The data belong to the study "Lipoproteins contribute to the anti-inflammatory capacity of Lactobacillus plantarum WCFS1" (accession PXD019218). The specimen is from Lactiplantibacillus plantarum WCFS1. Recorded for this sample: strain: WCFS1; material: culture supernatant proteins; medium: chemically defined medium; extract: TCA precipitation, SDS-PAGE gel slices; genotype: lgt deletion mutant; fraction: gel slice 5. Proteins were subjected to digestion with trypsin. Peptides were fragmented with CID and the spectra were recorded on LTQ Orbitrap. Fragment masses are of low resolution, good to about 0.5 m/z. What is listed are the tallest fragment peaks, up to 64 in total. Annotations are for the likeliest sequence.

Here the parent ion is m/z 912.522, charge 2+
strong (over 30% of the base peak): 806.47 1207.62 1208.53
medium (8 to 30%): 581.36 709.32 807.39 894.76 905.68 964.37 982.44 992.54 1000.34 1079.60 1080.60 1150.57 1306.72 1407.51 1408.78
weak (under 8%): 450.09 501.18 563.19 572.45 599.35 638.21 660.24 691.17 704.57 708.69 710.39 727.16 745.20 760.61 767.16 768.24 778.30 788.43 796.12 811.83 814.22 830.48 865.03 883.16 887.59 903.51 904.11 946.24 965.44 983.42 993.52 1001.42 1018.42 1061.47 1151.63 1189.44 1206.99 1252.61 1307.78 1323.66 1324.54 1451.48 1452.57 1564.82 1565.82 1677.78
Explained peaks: 572.45 [y5], 709.32 [y6 +H], 806.47 [y7 +P], 905.68 [y8 +V], 992.54 [y9 +S], 1079.60 [y10 +S], 1150.57 [y11 +A], 1207.62 [y12 +G], 1306.72 [y13 +V], 704.57 [y14^2 +T], 1018.42 [b11], 1252.61 [b13 +PH], 1323.66 [b14 +A], 1564.82 [b16 +QI], 1677.78 [b17 +L], 788.43 [y7-H2O], 887.59 [y8-H2O], 599.35 [b6-H2O], 903.51 [precursor-H2O^2], 710.39 [y6 isotope], 807.39 [y7 isotope], 993.52 [y9 isotope], 1080.60 [y10 isotope], 1151.63 [y11 isotope], 1208.53 [y12 isotope], 1307.78 [y13 isotope], 1324.54 [b14 isotope], 1565.82 [b16 isotope]
Peptide matches:
  TTTITVGASSVPHAQILK, probability 99%
Mods: none | Calculated monoisotopic mass: 1823.0153 Da | Share of listed intensity explained: 68% | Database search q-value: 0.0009 | Observed mass: 1823.029 Da